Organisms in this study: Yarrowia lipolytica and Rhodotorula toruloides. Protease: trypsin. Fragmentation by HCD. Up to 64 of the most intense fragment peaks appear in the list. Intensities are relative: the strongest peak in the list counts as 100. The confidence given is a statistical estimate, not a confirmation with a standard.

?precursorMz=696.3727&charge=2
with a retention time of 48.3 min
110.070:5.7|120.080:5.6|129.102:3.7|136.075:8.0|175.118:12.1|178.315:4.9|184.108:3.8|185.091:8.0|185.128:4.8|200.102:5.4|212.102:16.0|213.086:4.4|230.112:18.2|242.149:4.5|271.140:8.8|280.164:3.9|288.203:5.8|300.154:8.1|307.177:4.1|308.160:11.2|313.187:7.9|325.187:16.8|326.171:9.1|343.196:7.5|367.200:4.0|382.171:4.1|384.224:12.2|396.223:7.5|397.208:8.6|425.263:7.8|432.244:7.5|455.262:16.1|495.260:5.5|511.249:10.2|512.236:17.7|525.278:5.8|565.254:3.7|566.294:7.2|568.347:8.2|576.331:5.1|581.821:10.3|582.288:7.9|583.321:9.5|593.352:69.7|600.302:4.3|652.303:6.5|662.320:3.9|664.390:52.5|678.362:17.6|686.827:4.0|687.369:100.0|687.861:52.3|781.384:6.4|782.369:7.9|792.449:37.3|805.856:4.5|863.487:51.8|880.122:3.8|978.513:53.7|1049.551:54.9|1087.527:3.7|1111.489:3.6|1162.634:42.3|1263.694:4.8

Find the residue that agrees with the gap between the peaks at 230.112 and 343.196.
The distance between the peaks is 113.084, which fits the residue mass of leucine or isoleucine (L/I), 113.084.

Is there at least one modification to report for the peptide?
None.

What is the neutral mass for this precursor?
That works out to 1390.731 Da: (m/z − 1.00728) × 2.

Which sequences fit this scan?
  QTLADLSAFRNR | 99%

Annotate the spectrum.
- 120.080: Imm-F
- 175.118: y1
- 185.128: internal LA
- 212.102: b2-H2O
- 213.086: b2-NH3
- 230.112: b2
- 300.154: internal LAD
- 325.187: b3-H2O
- 326.171: b3-NH3
- 343.196: b3
- 396.223: b4-H2O
- 397.208: b4-NH3
- 432.244: y7++
- 511.249: b5-H2O
- 512.236: b5-NH3
- 525.278: y9++
- 581.821: y10++
- 687.369: p-H2O++
- 687.861: p-NH3++
- 863.487: y7
- 978.513: y8
- 1049.551: y9
- 1162.634: y10
- 1263.694: y11

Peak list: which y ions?
y1, y7, y8, y9, y10 and y11.

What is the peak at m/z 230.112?
m/z 230.112 is assigned as b2, that is, the first 2 residues (QT), charge 1+.

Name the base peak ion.
What appears at m/z 687.369 is p-H2O++, namely the whole peptide after loss of water.

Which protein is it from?
ATP synthase subunit d, mitochondrial (AAT19DRAFT_14912, A0A2T0A9B8, Rhodotorula toruloides), residues 19 to 30; the same sequence is also encoded elsewhere (other genes: 3).